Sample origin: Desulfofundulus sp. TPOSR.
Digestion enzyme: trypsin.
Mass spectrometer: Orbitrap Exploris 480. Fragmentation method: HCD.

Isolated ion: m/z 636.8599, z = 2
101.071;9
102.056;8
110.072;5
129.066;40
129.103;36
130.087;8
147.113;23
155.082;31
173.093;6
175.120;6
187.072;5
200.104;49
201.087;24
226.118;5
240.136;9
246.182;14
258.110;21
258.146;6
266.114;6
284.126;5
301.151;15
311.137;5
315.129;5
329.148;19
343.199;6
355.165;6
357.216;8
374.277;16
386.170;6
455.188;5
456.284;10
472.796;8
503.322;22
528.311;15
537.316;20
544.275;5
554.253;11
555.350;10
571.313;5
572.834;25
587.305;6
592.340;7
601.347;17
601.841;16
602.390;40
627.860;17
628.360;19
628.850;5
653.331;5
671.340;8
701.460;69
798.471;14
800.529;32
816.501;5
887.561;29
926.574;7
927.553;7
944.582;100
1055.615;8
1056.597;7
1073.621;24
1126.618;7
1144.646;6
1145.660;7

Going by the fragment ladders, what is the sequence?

Precursor m/z = 636.8599, charge = 2+, neutral mass = 1271.705 Da.

y ladder as read from the C-terminus, with water plus a proton (19.018) as the base:
y1 147.113: +128.095 = K
y2 246.182: +99.069 = V
y3 374.277: +128.095 = K
y4 503.322: +129.045 = E
y5 602.390: +99.068 = V
y6 701.460: +99.070 = V
y7 800.529: +99.069 = V
y8 887.561: +87.032 = S
y9 944.582: +57.021 = G
y10 1073.621: +129.039 = E
From: last y ion; to: whole peptide (MH+); difference: 199.09 = a gap, perhaps A + Q

b series, reading in from the N-terminus, initial value a proton (1.007):
b(n) 129.066: +128.059 = a gap, perhaps Q, or A + G
b(n) 200.104: +71.038 = A
b(n) 329.148: +129.044 = E
b(n) 386.170: +57.022 = G
b(n) 671.340: +285.170 = an unresolved gap
b(n) 1126.618: +455.278 = an unresolved gap
Step from the last b ion to MH+ less water: 128.08 = K

So far the sequence reads <gap 128.059>AEGSVVVEKVK, with masses in place of the unread parts.

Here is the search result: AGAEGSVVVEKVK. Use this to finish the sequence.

Gap 128.059 -> AG (128.059)
Total: 1271.709 Da calculated, 1271.705 Da from the precursor.

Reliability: 0.90
Identified fragments: y9 944.582; y6 701.460; b3 200.104; b2 129.066; y5 602.390; y1-18 129.103; y7 800.529; y8 887.561; y11^2 572.834; y10 1073.621; internal-AE 201.087; y1 147.113; y4 503.322; internal-GAE 258.110; y10^2 537.316; b4 329.148; precursor-18^2 13C 628.360; precursor-18^2 627.860; y12^2 601.347; y3 374.277; y10-18^2 528.311; a4 301.151; y2 246.182; b7-18 554.253; internal-VVEK 456.284; internal-EK-18 240.136; a2 101.071; internal-VEK 357.216; y9^2 472.796; imm. E 102.056; y1-17 130.087; y10-18 1055.615; b8 671.340; y10-17 1056.597; y9-18 926.574; b12 1126.618; y12-18^2 592.340; y9-17 927.553; internal-AE-28 173.093; internal-GSVV 343.199; internal-EK 258.146; b5 386.170; internal-GAEG 315.129; b8-18 653.331; b6-18 455.188; internal-EG 187.072; b4-18 311.137